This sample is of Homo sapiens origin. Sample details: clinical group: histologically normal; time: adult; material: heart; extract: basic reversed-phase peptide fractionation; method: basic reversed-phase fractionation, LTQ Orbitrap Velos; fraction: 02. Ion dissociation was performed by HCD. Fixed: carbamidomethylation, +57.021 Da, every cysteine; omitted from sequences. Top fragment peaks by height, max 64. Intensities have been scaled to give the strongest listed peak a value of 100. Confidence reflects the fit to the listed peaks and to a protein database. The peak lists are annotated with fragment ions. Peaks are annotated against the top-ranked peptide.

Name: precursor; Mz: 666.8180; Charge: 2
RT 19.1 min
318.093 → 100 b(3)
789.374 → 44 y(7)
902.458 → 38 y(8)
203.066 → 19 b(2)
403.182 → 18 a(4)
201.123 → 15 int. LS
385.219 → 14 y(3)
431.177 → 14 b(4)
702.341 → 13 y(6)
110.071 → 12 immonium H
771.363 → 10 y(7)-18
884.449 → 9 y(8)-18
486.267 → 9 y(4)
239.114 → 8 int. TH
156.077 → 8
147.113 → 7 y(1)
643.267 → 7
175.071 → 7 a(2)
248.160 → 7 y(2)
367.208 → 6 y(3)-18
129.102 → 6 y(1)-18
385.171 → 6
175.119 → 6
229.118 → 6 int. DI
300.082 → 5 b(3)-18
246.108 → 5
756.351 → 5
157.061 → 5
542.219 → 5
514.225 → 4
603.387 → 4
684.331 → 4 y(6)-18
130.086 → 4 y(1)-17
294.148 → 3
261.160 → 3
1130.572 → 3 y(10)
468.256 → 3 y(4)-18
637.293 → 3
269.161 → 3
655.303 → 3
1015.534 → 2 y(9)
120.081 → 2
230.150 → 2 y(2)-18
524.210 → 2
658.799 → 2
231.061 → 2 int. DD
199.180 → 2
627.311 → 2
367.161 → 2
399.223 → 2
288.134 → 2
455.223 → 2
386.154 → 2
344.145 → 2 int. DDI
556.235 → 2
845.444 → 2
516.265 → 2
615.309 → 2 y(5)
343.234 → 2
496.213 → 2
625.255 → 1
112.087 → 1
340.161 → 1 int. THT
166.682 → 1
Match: SDDILSSETHTK (prob. 99%)
PTMs: none
Precursor error: +0.7 ppm
Backbone bonds with an ion: 10 of 11
Species: Homo sapiens
Neutral mass: 1331.621 Da